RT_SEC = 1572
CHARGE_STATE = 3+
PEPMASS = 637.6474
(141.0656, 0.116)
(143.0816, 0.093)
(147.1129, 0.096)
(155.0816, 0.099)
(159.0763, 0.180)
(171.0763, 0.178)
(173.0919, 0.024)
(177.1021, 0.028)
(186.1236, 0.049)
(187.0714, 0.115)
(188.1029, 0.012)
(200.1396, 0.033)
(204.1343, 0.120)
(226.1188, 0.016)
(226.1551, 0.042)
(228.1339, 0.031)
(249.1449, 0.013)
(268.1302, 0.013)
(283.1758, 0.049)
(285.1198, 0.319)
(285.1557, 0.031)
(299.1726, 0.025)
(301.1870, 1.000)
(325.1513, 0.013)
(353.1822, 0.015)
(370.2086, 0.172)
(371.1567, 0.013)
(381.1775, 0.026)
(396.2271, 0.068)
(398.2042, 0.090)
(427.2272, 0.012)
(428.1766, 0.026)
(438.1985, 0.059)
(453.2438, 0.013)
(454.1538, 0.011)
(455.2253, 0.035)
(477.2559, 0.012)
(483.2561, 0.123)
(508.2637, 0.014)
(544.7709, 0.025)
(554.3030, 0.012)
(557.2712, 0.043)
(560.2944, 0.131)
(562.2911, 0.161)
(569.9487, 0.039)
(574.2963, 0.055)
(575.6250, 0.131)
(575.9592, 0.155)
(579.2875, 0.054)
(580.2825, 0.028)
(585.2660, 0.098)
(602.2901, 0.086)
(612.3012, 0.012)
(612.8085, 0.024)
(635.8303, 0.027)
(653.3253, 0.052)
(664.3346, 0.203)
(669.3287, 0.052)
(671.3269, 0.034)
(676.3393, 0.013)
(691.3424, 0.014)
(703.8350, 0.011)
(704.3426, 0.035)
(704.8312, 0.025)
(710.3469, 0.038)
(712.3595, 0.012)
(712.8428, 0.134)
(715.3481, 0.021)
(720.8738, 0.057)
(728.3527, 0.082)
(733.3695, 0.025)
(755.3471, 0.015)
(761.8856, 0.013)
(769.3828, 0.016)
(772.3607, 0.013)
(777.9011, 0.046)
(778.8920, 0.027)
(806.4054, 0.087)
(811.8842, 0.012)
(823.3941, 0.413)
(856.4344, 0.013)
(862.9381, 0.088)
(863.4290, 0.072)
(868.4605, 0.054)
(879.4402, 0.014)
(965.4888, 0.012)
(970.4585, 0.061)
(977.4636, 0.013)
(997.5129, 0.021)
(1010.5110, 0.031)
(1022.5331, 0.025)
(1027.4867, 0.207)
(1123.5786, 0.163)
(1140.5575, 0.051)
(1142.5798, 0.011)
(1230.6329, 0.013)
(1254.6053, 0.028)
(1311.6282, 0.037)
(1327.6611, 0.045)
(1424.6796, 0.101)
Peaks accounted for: P[Oxidation]G-CO internal (143.0816) | y1 (147.1129) | GP internal (155.0816) | a2 (159.0763) | P[Oxidation]G internal (171.0763) | y2-H2O (186.1236) | b2 (187.0714) | NI-CO internal (200.1396) | y2 (204.1343) | PK internal (226.1551) | NI internal (228.1339) | P[Oxidation]GP internal (268.1302) | y3-H2O (283.1758) | P[Oxidation]GN internal (285.1198) | GNI internal (285.1557) | y3 (301.1870) | PTGD internal (371.1567) | P[Oxidation]GPK internal (396.2271) | y4-H2O (398.2042) | P[Oxidation]GPKG internal (453.2438) | b5-NH3 (454.1538) | y5-H2O (455.2253) | y10^2 (477.2559) | y12^2 (562.2911) | y18^3 (575.6250) | y18^3+i (575.9592) | P[Oxidation]GNIGF internal (602.2901) | y13^2 (635.8303) | y7-H2O (653.3253) | y14^2 (664.3346) | b14^2 (669.3287) | y7 (671.3269) | y8-H2O (710.3469) | y15-NH3^2 (712.3595) | y15^2 (720.8738) | y8 (728.3527) | y16-NH3^2 (769.3828) | y16^2 (777.9011) | y17^2 (806.4054) | y18^2 (862.9381) | y11 (1010.5110) | y12 (1123.5786) | y14 (1327.6611)
Match: GEP[Oxidation]GNIGFP[Oxidation]GPKGPTGDPGK (very likely)
Elemental formula: C83H127N23O29; Intensity explained: 61%; Bonds covered: 15 of 19; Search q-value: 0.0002; Species: Homo sapiens; Observed mass: 1909.920 Da; Order taken from the database: G1-E2, P11-K12, T15-D17

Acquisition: The sample comes from Homo sapiens. Sample details: material: dermis (de-epithelialized skin); extract: 4 M guanidine hydrochloride (integral ECM fraction). For digestion, trypsin was used. Tandem mass spectra were obtained on Q Exactive.